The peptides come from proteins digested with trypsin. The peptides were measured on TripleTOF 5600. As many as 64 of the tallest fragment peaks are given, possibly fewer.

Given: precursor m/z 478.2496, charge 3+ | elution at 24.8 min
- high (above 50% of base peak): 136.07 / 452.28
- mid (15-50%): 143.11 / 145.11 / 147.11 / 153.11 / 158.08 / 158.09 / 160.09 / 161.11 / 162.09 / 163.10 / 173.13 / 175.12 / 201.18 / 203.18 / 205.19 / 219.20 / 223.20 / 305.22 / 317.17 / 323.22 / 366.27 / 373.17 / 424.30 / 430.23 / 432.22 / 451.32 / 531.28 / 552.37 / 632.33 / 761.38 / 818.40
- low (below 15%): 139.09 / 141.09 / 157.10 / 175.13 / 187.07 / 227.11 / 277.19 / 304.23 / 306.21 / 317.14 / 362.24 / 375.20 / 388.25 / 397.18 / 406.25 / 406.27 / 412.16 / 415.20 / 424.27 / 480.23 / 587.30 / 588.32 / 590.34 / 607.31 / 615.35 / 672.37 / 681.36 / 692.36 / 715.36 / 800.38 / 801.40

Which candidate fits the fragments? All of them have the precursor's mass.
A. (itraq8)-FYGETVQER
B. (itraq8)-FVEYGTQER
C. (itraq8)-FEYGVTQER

(itraq8)-FYGETVQER (A).

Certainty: almost certain, 99%
Fragment annotation: 136.07 immonium Y, 158.09 y1-NH3, 175.12 y1, 415.20 y3-NH3, 432.22 y3, 452.28 b1, 531.28 y4, 615.35 b2, 632.33 y5, 672.37 b3, 761.38 y6, 800.38 y7-H2O, 801.40 b4, 818.40 y7